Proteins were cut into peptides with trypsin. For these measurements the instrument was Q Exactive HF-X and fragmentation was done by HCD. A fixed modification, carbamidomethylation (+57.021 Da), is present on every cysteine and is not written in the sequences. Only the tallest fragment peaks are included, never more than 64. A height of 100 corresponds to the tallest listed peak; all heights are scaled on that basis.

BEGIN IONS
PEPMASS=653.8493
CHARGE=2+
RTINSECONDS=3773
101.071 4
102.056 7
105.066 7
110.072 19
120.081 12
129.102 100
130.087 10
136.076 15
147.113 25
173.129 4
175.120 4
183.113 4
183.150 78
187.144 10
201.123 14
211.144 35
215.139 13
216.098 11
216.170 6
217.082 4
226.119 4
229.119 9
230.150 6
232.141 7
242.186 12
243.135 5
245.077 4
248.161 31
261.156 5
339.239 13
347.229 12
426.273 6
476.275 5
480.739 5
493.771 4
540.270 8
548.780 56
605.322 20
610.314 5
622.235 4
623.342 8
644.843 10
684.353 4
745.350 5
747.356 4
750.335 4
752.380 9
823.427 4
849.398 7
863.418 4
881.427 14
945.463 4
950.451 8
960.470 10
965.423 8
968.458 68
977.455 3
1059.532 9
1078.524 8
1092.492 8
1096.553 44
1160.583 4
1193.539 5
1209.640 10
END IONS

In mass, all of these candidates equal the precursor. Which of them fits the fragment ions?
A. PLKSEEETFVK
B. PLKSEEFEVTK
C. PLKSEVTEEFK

Which one? B, PLKSEEFEVTK. Number of matched b and y ions: 14 for A, 20 for B and 12 for C.

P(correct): 0.99
Peak annotations:
| m/z | ion |
|---|---|
| 129.102 | y1-H2O |
| 183.150 | a2 |
| 968.458 | y8 |
| 548.780 | y9²⁺ |
| 1096.553 | y9 |
| 211.144 | b2 |
| 248.161 | y2 |
| 147.113 | y1 |
| 605.322 | y10²⁺ |
| 881.427 | y7 |
| 201.123 | int(VT) |
| 339.239 | b3 |
| 242.186 | int(LK) |
| 120.081 | Imm-F |
| 347.229 | y3 |
| 130.087 | y1-NH3 |
| 644.843 | p-H2O²⁺ |
| 960.470 | b8 |
| 1209.640 | y10 |
| 229.119 | int(EV) |
| 1059.532 | b9 |
| 752.380 | y6 |
| 540.270 | y9-NH3²⁺ |
| 950.451 | y8-H2O |
| 623.342 | y5 |
| 102.056 | Imm-E |
| 230.150 | y2-H2O |
| 426.273 | b4 |
| 480.739 | b8²⁺ |
| 476.275 | y4 |
| 173.129 | int(VT-CO) |
| 684.353 | b6 |
| 863.418 | y7-H2O |
| 1160.583 | b10 |
| 217.082 | int(SE) |
| 183.113 | int(VT-H2O) |